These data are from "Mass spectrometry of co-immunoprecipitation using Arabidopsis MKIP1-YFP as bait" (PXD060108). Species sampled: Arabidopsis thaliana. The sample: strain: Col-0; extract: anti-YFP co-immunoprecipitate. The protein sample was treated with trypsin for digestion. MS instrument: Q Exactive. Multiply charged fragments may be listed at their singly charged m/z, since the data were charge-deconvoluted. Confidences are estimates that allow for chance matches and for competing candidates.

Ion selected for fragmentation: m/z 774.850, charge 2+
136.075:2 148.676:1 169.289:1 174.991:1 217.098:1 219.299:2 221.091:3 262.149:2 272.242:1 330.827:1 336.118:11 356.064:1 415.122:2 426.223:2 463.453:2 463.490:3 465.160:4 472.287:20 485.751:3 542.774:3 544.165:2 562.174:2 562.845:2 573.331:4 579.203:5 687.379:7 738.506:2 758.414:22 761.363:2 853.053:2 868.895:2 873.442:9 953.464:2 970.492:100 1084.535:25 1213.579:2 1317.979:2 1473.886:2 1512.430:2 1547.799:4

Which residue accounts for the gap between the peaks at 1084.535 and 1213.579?
The match is glutamate (E): gap 129.044, residue mass 129.043.

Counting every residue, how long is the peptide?
A total of 14 residues.

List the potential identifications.
YGDENPDANTPLSR
Confidence: 0.99
Alternative assignments: none in contention

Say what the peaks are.
136.075 imm(Y), 221.091 b2, 262.149 y2, 336.118 b3, 465.160 b4, 472.287 y4, 485.751 y9++, 542.774 y10++, 562.174 b5-NH3, 573.331 y5, 579.203 b5, 687.379 y6, 758.414 y7, 873.442 y8, 953.464 y9-NH3, 970.492 y9, 1084.535 y10, 1213.579 y11